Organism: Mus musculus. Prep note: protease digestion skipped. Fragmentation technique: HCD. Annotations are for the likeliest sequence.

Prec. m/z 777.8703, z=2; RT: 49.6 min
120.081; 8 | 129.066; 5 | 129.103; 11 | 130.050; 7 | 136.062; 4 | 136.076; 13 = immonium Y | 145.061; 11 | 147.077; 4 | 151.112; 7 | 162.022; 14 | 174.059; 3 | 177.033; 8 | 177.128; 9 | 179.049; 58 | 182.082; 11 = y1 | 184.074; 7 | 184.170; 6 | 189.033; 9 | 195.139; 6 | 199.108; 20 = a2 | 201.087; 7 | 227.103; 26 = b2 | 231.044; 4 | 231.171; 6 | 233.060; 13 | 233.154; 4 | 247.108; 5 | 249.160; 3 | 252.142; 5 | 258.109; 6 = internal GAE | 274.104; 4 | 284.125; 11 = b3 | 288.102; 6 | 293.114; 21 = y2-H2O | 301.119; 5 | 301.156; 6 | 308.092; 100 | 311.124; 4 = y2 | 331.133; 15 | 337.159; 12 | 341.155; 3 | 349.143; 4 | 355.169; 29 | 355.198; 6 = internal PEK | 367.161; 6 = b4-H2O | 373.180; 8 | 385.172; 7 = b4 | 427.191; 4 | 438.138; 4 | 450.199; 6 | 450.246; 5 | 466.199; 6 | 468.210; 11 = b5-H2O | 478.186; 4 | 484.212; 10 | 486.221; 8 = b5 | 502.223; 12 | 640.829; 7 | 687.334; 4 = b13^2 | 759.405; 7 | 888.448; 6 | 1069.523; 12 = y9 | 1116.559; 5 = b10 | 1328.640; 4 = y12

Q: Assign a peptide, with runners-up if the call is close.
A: PEGTTPEKYLGAEY - very high